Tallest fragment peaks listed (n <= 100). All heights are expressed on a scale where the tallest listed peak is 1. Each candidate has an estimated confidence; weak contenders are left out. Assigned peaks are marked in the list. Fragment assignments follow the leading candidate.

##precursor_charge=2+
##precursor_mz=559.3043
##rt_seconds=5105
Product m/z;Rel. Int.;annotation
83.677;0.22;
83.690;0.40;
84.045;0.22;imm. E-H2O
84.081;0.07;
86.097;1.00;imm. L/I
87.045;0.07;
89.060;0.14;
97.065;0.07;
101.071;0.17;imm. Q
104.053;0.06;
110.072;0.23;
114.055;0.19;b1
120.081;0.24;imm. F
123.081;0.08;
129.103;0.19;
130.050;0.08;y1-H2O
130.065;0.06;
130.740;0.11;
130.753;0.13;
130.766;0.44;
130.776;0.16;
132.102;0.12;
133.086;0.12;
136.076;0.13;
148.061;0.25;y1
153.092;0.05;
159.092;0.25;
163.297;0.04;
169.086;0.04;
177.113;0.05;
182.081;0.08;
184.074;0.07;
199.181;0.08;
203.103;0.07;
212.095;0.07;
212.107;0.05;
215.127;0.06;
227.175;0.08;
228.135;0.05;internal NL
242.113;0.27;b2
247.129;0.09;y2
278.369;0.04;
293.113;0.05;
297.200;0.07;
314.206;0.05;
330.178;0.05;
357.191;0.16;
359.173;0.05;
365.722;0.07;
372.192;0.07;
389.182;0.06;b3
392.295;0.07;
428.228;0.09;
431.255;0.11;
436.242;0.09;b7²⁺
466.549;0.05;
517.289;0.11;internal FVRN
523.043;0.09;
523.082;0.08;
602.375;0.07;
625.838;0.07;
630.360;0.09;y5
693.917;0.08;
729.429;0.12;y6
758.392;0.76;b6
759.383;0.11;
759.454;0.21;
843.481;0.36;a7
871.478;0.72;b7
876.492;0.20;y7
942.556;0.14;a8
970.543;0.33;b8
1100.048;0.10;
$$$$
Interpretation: [Acetyl]-AQFVRNLVE
Conf.: 99%
Competing matches: nothing close
Formula: C50H80N14O15
Matched intensity: 50%
Bonds covered: 7 of 8
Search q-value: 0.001
From protein: ATP synthase F(0) complex subunit g, mitochondrial (ATP5MG, O75964)
Location: 2-10
Protein's organism: Homo sapiens
Precursor neutral mass: 1116.594 Da
Residues the ladder does not order: R5-N6

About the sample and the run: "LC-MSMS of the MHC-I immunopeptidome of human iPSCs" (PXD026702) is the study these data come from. Sample from Homo sapiens. Enzyme: none (no digestion step). Analysis was carried out on Q Exactive HF.